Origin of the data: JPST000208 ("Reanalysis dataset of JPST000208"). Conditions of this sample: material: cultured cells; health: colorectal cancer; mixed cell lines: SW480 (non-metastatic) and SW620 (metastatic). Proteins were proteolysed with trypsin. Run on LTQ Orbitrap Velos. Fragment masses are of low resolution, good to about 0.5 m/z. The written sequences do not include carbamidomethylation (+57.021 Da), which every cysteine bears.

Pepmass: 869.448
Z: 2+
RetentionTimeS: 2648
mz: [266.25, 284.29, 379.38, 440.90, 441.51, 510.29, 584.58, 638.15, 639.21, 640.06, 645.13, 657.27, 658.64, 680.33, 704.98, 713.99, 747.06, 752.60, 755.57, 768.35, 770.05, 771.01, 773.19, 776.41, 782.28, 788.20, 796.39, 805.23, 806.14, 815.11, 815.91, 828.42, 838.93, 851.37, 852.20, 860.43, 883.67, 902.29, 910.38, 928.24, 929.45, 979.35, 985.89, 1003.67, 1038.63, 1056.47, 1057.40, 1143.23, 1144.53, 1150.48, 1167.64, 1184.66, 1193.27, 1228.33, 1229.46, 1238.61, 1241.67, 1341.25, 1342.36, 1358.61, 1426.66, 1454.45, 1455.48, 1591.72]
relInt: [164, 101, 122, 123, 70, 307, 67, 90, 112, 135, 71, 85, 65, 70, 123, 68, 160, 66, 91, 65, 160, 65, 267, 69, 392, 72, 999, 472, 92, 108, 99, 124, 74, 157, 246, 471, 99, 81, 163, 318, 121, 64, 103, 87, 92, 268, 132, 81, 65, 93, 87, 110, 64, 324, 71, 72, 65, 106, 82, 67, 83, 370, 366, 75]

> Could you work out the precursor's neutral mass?
By the relation M = (m/z − 1.00728) × 2, M is 1736.881 Da.

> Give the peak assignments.
510.29: y4 | 639.21: y5 | 768.35: y6 | 928.24: y7 | 1056.47: y8 | 1184.66: y9 | 1426.66: y11 | 713.99: y11(2+) | 440.90: b4 | 1228.33: b10 | 1341.25: b11 | 1454.45: b12 | 1591.72: b13 | 796.39: b13(2+) | 860.43: prec-H2O(2+) | 1057.40: y8 M+1 | 1229.46: b10 M+1 | 1342.36: b11 M+1 | 1455.48: b12 M+1

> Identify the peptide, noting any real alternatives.
[Gln->pyro-Glu]-QSLELQKCEEILHK
Reliability: firm

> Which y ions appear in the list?
y4, y5, y6, y7, y8, y9 and y11.

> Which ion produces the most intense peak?
It is b13(2+) at m/z 796.39: the first 13 residues (QSLELQKCEEILH), charge 2+.